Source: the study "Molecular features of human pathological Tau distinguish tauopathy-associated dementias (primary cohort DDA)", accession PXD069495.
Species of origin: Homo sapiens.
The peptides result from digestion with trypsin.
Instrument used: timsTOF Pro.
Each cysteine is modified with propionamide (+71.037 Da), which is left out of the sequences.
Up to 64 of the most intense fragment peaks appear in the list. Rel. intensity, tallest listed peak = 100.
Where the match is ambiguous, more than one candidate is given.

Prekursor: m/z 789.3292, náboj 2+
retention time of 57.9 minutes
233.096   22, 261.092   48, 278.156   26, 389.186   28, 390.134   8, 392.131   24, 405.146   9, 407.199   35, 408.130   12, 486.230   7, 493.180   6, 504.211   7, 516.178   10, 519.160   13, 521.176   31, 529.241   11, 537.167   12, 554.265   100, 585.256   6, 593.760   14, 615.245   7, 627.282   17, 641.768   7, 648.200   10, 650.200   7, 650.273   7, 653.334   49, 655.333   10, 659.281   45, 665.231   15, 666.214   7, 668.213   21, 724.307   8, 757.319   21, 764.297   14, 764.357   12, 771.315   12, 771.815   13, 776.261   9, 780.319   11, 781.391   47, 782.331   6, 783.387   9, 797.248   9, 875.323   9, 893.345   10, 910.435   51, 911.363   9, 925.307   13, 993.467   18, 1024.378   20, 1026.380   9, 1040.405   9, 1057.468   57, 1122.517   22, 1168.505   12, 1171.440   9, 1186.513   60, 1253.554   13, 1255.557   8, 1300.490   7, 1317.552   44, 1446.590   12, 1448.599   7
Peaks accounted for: 278.156: y2; 407.199: y3; 554.265: y4; 653.334: y5; 781.391: y6; 910.435: y7; 1057.468: y8; 529.241: y8^2+; 1186.513: y9; 593.760: y9^2+; 1317.552: y10; 659.281: y10^2+; 1446.590: y11; 261.092: b2; 392.131: b3; 521.176: b4; 668.213: b5; 797.248: b6; 925.307: b7; 1024.378: b8; 1171.440: b9; 1300.490: b10; 389.186: y3-18; 764.357: y6-17; 993.467: y8-64; 1122.517: y9-64; 1168.505: y9-18; 1253.554: y10-64; 627.282: y10-64^2+; 650.273: y10-18^2+; 650.200: b5-18; 233.096: a2; 493.180: a4; 757.319: parent-64^2+; 780.319: parent-18^2+; 390.134: internal EME; 405.146: internal M[+15.9949]EQ; 504.211: internal M[+15.9949]EQV; 537.167: internal EMEM[+15.9949]
Assignment: MEMEM[+15.9949]EQVFEMK
Conf.: 99%
Next best: none in contention
Mods: oxidation on M5 | Theoretical neutral mass: 1576.6282 Da | Explained intensity: 80% | Observed mass: 1576.644 Da | Residues the ladder does not order: M11-K12